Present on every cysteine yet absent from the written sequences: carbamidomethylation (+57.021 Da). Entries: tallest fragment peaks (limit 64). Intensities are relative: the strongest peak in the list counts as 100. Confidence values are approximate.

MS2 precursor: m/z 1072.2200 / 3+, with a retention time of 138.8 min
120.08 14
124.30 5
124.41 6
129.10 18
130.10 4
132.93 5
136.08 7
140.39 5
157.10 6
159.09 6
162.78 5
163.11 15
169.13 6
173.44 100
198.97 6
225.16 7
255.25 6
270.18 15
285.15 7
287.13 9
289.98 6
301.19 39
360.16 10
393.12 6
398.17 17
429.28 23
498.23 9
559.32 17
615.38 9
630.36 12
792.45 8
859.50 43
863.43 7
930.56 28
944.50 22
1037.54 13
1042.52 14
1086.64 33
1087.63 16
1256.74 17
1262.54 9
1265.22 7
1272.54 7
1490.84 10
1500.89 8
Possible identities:
* VGLMDIEGNLVGEPDGQSFGLGVAPFSVKPGK, probability 0.90
Modifications: none
Calculated monoisotopic mass: 3213.6380 Da
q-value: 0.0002
Taxon: Mus musculus
Precursor neutral mass: 3213.638 Da
Stretches of unproven order: V1-G2, M4-L10, G12-E13, P14-Q17, S18-F19, G20-L21, G22-V23, P25-F26, S27-V28, P30-K32
Identified fragments:
120.08 14 imm(F)
124.30 5 ?
124.41 6 ?
129.10 18 a(2)
130.10 4 ?
132.93 5 ?
136.08 7 ?
140.39 5 ?
157.10 6 b(2)
159.09 6 ?
162.78 5 ?
163.11 15 ?
169.13 6 ?
173.44 100 ?
198.97 6 ?
225.16 7 ?
255.25 6 ?
270.18 15 b(3)
285.15 7 ?
287.13 9 ?
289.98 6 ?
301.19 39 y(3)
360.16 10 internal LMD
393.12 6 ?
398.17 17 internal PDGQ
429.28 23 y(4)
498.23 9 b(5)-H2O
559.32 17 internal PFSVK
615.38 9 y(6)
630.36 12 ?
792.45 8 ?
859.50 43 y(8)
863.43 7 ?
930.56 28 y(9)
944.50 22 y(19) 2+
1037.54 13 y(21) 2+
1042.52 14 b(10)
1086.64 33 y(11)
1087.63 16 ?
1256.74 17 y(13)
1262.54 9 ?
1265.22 7 ?
1272.54 7 ?
1490.84 10 y(15)
1500.89 8 ?

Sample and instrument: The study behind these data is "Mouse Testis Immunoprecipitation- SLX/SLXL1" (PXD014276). Sample organism: Mus musculus. Sample conditions: material: testis lysate; treatment: SLX/SLXL1 antibody immunoprecipitation. The protease here was trypsin. Fragmentation type: HCD.